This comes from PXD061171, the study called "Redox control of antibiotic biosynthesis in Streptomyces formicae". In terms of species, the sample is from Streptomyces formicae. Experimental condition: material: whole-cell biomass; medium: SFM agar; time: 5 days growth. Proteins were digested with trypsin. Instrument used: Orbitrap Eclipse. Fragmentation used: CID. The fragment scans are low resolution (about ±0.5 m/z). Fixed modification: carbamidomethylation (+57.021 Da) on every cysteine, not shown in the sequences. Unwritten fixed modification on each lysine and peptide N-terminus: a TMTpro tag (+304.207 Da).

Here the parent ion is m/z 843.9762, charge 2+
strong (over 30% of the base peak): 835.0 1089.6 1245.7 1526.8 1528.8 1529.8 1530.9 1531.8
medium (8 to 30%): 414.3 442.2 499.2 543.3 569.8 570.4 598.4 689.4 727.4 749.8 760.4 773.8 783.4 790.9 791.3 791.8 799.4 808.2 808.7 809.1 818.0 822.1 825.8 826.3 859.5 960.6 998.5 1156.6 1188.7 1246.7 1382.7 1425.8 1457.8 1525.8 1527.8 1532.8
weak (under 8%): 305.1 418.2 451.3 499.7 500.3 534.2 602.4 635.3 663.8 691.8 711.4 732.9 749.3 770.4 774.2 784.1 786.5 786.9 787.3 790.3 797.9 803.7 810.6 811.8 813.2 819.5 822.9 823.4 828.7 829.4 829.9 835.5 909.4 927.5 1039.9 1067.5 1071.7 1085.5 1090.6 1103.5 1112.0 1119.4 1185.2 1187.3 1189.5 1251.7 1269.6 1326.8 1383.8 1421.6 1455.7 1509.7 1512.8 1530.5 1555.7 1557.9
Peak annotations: 1245.7 (y13), 1089.6 (y11), 835.0 (p-H2O++), 442.2 (b1), 960.6 (y10), 760.4 (y8), 598.4 (b3), 1246.7 (y13 M+1), 727.4 (b4), 1188.7 (y12), 414.3 (a1), 689.4 (y7), 998.5 (b7), 499.2 (b2), 543.3 (b8++), 570.4 (a3), 1425.8 (b12), 1156.6 (b9), 859.5 (y9), 1269.6 (b10), 1090.6 (y11 M+1), 602.4 (y6), 1512.8 (b13), 418.2 (y4), 927.5 (b6), 810.6 (b5-H2O), 1085.5 (b8), 1189.5 (y12 M+1), 1326.8 (b11), 1251.7 (b10-H2O)
Top hit: HGVETVASALGVSR, 0.99
Mods: only the fixed ones
Precursor mass error: -0.4 ppm
Backbone bonds with an ion: 13 of 13
Measured neutral mass: 1685.938 Da